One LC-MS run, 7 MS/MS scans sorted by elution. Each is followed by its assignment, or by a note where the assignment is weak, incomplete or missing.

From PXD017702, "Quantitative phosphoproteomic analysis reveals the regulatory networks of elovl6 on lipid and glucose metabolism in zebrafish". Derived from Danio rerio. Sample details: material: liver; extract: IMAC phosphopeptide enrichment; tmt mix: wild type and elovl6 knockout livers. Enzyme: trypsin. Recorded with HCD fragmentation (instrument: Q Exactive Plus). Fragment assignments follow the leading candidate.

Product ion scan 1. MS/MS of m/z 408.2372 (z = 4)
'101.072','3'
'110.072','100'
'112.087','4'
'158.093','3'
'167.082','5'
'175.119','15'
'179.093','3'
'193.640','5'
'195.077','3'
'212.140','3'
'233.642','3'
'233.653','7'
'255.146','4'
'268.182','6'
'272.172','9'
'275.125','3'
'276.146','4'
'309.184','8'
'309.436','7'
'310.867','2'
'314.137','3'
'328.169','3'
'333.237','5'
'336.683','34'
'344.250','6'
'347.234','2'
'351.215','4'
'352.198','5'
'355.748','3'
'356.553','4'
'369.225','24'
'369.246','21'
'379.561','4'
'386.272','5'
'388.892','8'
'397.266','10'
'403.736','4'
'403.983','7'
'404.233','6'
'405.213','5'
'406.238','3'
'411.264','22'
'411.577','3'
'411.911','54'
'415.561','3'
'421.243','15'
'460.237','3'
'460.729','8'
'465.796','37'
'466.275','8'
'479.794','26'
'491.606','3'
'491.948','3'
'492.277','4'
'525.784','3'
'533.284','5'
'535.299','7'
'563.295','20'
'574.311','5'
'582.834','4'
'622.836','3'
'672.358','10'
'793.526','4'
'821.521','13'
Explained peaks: y1 +R (175.119), y2 +P (272.172), y3 +P (369.225), y4 +P (466.275), y4++ (233.642), y5 +S[-18.0106] (535.299), y6 +H (672.358), y6++ (336.683), y7++ +H (405.213), y9++ +LQ (525.784), y10++ +P (574.311), y11++ +P (622.836), y11+++ (415.561), b1 +[+229.1629]-R (386.272), b1++ (193.640), b4++ +PPL (347.234), b5 +Q (821.521), b5++ (411.264), b6++ +H (479.794), b8++ +HS[-18.0106] (582.834), b8+++ (388.892), b9+++ +P (421.243), y1-NH3 (158.093), y2-NH3 (255.146), y3-H2O (351.215), y3-NH3 (352.198), y6-NH3++ (328.169), y8-H2O++ (460.237), y8-NH3++ (460.729), b2-NH3++ (233.653), a5 (793.526), prec-H2O++++ (403.736), prec-NH3++++ (403.983), internal S[-18.0106]P (167.082), internal HH (275.125), imm Q (101.072), imm H (110.072), imm R-NH3 (112.087), prec-NH3++++ iso1 (404.233)
Peptide matches:
1) [+229.1629]-RPPLQHHS[-18.0106]PPPR (confidence 0.90)
Mods: a TMT 6/10/11-plex tag on the N-terminus and dehydration on S8; Precursor error: -1.1 ppm; Bond coverage: 11 of 11; From protein: Serine/arginine-rich splicing factor 9 (srsf9, F1QVC6); Measured neutral mass: 1628.920 Da; Stretches of unproven order: none

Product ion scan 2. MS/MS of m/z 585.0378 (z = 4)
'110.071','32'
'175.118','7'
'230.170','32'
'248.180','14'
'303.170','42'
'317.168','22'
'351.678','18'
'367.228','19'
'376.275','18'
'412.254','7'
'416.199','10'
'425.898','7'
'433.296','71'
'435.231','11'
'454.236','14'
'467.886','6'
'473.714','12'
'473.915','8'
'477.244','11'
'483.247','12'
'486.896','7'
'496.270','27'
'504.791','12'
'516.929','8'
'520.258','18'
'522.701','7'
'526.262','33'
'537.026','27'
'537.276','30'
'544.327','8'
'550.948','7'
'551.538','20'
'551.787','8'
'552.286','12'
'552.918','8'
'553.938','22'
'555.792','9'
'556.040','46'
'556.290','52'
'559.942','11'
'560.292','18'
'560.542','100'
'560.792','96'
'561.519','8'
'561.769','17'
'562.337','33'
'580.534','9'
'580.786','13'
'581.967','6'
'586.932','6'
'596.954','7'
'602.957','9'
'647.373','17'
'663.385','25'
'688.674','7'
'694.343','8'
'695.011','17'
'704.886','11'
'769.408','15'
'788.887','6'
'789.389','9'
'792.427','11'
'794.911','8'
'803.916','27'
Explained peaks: y1 +K[+229.1629] (376.275), y2 +G (433.296), y3 +E (562.337), y4 +T (663.385), y5 +E (792.427), y8++ +K[+229.1629]GS (647.373), y9++ +D (704.886), y10++ +E (769.408), b1 +[+229.1629]-H (367.228), b2 +Q[+0.9840] (496.270), b3++ +H (317.168), b6++ +S[+79.9663]ED (522.701), b7+++ +K[+229.1629] (467.886), b8+++ +G (486.896), y3-H2O (544.327), y11-H3PO4++ (803.916), b4-H3PO4++ (351.678), b5-H3PO4++ (416.199), b6-H3PO4++ (473.714), b10-H3PO4++ (788.887), prec-H3PO4++++ (560.542), prec-H2O++++ (580.534), imm H (110.071), intact tag (230.170), prec-H3PO4++++ iso1 (560.792), prec-H2O++++ iso1 (580.786), b10-H3PO4++ iso1 (789.389)
Peptide matches:
1) [+229.1629]-HQ[+0.9840]HS[+79.9663]EDK[+229.1629]GSETEGK[+229.1629] (confidence 0.90)
Mods: a TMT 6/10/11-plex tag on the N-terminus, deamidation on Q2, phosphorylation on S4, a TMT 6/10/11-plex tag on K7 and a TMT 6/10/11-plex tag on K14; Precursor error: -1.4 ppm; Bond coverage: 13 of 13; From protein: Phosphatidate cytidylyltransferase (cds2, Q7SXP9); Measured neutral mass: 2336.122 Da; Stretches of unproven order: none

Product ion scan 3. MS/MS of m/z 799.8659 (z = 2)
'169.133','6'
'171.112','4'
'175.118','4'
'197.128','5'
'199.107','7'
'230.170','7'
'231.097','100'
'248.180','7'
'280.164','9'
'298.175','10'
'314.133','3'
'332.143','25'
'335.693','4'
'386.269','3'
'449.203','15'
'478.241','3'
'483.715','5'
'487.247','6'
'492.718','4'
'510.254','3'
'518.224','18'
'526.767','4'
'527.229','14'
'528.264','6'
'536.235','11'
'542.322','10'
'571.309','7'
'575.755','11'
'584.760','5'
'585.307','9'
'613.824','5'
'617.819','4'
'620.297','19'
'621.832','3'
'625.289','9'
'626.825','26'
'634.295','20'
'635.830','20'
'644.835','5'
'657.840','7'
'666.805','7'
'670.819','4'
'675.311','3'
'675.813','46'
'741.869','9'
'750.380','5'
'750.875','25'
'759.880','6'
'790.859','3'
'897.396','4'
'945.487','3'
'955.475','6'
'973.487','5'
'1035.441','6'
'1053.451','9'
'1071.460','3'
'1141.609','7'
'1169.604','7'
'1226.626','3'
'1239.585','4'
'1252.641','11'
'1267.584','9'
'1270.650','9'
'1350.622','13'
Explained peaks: y2 +PD (231.097), y3 +T (332.143), y5 +PV (528.264), b1 +[+229.1629]-R (386.269), b5 (897.396), b6++ +S (492.718), b7 +S (1071.460), b7++ (536.235), b8++ +P (584.760), b9 +V (1267.584), b9++ (634.295), y3-H2O (314.133), y5-H2O (510.254), b3-H3PO4 (542.322), b6-H2O++ (483.715), b7-H3PO4 (973.487), b7-H2O (1053.451), b7-H3PO4++ (487.247), b7-H2O++ (527.229), b8-H2O++ (575.755), b9-H3PO4 (1169.604), b9-H3PO4++ (585.307), b9-H2O++ (625.289), b10-H3PO4 (1270.650), b10-H2O (1350.622), b10-H3PO4++ (635.830), b10-H2O++ (675.813), a9 (1239.585), prec-H3PO4++ (750.875), prec-H2O++ (790.859), internal PV-CO (169.133), internal TP-CO (171.112), internal PV (197.128), internal TP (199.107), internal PVT-H2O (280.164), internal PVT (298.175), intact tag (230.170)
Peptide matches:
1) [+229.1629]-RSS[+79.9663]QESSPVTPD (confidence 0.55)
2) [+229.1629]-RS[+79.9663]SQESSPVTPD (confidence 0.40)
From protein: Zinc finger FYVE domain-containing protein 16 isoform X1 (zfyve16, A0AC58GL23); Measured neutral mass: 1597.717 Da

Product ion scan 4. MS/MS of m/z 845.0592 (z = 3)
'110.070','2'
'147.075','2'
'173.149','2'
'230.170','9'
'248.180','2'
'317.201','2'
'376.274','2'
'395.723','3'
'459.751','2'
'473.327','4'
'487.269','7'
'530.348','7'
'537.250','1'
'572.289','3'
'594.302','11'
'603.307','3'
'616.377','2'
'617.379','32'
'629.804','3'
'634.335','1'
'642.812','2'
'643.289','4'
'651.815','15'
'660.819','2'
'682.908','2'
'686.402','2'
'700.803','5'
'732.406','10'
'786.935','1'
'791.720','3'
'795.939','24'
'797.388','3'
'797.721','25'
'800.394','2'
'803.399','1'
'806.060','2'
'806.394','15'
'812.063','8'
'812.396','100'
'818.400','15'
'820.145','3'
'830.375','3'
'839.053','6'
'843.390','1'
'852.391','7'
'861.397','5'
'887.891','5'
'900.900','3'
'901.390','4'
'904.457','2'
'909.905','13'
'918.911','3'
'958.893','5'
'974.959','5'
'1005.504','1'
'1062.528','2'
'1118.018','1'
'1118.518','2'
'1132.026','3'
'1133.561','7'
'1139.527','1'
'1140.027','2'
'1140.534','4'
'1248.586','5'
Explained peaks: y1 +K[+229.1629] (376.274), y2 +P (473.327), y3 +G (530.348), y4 +S (617.379), y5 +N[+0.9840] (732.406), y7 +GD (904.457), y8 +T (1005.504), y9 +G (1062.528), y10 +A (1133.561), y11 +D (1248.586), y17++ (974.959), b1 +[+229.1629]-S (317.201), b7++ (537.250), b9++ +PD (643.289), b10++ +D (700.803), b16++ (958.893), b3-H3PO4 (487.269), b4-H3PO4 (634.335), b5-H3PO4++ (395.723), b6-H3PO4++ (459.751), b9-H3PO4++ (594.302), b10-H3PO4++ (651.815), b15-H3PO4++ (852.391), b16-H3PO4++ (909.905), prec-H3PO4+++ (812.396), prec-H2O+++ (839.053), intact tag (230.170)
Peptide matches:
1) [+229.1629]-STS[+79.9663]FRQGPDDAGTGDN[+0.9840]SGPK[+229.1629] (confidence 0.90)
Mods: a TMT 6/10/11-plex tag on the N-terminus, phosphorylation on S3, deamidation on N16 and a TMT 6/10/11-plex tag on K20; Precursor error: +0.9 ppm; Bond coverage: 13 of 19; From protein: Unconventional myosin-XVIIIa isoform X1 (myo18ab, A0AC58HCU3); Measured neutral mass: 2532.156 Da; Stretches of unproven order: T2-S3, F4-G7, P8-D9, G14-D15

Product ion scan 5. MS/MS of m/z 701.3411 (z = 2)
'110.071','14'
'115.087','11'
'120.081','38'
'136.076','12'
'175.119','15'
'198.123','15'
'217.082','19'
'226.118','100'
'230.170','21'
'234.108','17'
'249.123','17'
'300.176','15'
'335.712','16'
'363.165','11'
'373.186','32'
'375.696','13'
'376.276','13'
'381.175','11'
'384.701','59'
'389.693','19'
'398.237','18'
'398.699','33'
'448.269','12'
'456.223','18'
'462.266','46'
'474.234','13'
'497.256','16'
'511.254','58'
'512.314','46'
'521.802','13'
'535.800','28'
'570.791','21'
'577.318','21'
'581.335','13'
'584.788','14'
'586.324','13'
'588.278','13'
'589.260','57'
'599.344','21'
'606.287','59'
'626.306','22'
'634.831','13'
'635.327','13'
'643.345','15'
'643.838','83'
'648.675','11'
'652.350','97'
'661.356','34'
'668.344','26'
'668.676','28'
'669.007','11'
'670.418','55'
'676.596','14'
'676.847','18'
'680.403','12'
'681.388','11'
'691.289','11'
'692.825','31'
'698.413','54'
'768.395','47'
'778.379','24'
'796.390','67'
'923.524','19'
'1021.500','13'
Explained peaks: y2 +TN (234.108), y3 +F (381.175), y5 +PQ (606.287), b5 (796.390), b5++ (398.699), b7 +PQ (1021.500), b7++ (511.254), b8++ +F (584.788), y2-NH3 (217.082), y3-H2O (363.165), y5-H2O (588.278), y5-NH3 (589.260), b3-H3PO4 (512.314), b4-H3PO4 (599.344), b5-H3PO4 (698.413), b5-H2O (778.379), b5-H2O++ (389.693), b6-H3PO4++ (398.237), b7-H3PO4 (923.524), b7-H3PO4++ (462.266), b8-H3PO4++ (535.800), b9-H3PO4++ (586.324), b9-H2O++ (626.306), a5 (768.395), prec-H3PO4++ (652.350), prec-NH3++ (692.825), internal PQ-CO (198.123), internal PQ (226.118), internal FT (249.123), internal PQF (373.186), internal PQFT (474.234), imm F (120.081), intact tag (230.170)
Peptide matches:
1) [+229.1629]-RGS[+79.9663]SVPQFTN (confidence 0.80)
2) [+229.1629]-RGSS[+79.9663]VPQFTN (confidence 0.20)
From protein: 6-phosphofructo-2-kinase/fructose-2, 6-bisphosphatase isoform X1 (si:dkey-96f10.1, A0A8M1RL50); Measured neutral mass: 1400.668 Da

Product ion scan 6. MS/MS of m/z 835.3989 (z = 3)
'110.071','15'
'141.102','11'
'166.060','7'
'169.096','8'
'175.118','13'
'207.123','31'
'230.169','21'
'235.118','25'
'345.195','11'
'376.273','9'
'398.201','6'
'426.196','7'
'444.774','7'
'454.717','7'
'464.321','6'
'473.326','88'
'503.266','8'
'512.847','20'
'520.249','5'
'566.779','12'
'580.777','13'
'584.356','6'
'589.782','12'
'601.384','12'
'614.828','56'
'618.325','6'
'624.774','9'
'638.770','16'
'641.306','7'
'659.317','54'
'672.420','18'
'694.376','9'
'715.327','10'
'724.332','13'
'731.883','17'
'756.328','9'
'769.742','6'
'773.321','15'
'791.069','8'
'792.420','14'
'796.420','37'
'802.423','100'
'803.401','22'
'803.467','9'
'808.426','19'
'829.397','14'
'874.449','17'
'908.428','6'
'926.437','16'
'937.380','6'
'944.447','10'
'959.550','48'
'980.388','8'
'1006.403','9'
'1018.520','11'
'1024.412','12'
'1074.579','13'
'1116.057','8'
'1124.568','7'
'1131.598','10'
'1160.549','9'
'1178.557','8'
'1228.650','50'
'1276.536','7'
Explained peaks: y1 +K[+229.1629] (376.273), y2 +P (473.326), y3 +Q (601.384), y4 +A (672.420), y5 +M (803.467), y7 +GV (959.550), y8 +N[+0.9840] (1074.579), y9 +G (1131.598), y10 +P (1228.650), y10++ (614.828), y12++ +PH (731.883), b1 +[+229.1629]-D (345.195), b3 +GT (503.266), b10 (1276.536), b10++ (638.770), b13++ +PGN[+0.9840] (773.321), y3-NH3 (584.356), b5-H2O (659.317), b7-H2O (937.380), b8-H3PO4 (944.447), b8-H2O (1024.412), b10-H3PO4 (1178.557), b10-H3PO4++ (589.782), b13-H3PO4++ (724.332), prec-H2O+++ (829.397), internal PH-CO (207.123), internal PH (235.118), internal PGN[+0.9840]GV (426.196), imm H (110.071), intact tag (230.169)
Peptide matches:
1) [+229.1629]-DGTSSPT[+79.9663]SPHPGN[+0.9840]GVMAQPK[+229.1629] (confidence 0.90)
Mods: a TMT 6/10/11-plex tag on the N-terminus, phosphorylation on T7, deamidation on N13 and a TMT 6/10/11-plex tag on K20; Precursor error: -2.8 ppm; Bond coverage: 12 of 19; From protein: CD2-associated protein (cd2ap, F1R1N9); Measured neutral mass: 2503.175 Da; Stretches of unproven order: G2-T3, S4-S8, P9-H10, G14-V15

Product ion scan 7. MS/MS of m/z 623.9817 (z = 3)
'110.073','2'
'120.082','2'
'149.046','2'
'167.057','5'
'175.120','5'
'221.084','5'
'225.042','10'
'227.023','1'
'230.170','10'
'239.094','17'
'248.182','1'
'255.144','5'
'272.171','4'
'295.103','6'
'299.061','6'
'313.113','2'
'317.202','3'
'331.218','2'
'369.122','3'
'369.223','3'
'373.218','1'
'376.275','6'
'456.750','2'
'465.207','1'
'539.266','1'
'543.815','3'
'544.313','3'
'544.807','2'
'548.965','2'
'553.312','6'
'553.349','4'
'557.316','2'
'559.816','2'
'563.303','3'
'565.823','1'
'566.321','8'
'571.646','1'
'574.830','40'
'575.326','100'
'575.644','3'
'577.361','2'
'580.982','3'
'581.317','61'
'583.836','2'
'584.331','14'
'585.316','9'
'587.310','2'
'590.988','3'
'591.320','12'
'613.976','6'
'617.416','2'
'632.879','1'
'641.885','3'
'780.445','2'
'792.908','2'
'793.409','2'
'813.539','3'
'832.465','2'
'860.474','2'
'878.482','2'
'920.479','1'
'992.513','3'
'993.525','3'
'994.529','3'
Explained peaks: y1 +R (175.120), y2 +P (272.171), y3 +P (369.223), y5 +PS (553.312), b1 +[+229.1629]-T (331.218), b4 +S[+79.9663]K[+229.1629]H (992.513), b5++ +R (574.830), y2-NH3 (255.144), b5-H2O++ (565.823), imm H (110.073), intact tag (230.170), b5-H2O++ iso1 (566.321), b4 iso1 (993.525), b4 iso2 (994.529)
Peptide matches:
1) [+229.1629]-TS[+79.9663]K[+229.1629]HRS[+79.9663]PSPPR with an M+2 precursor (confidence 0.55)
2) none of these (confidence 0.45)
Measured neutral mass: 1868.923 Da (M+2 peak)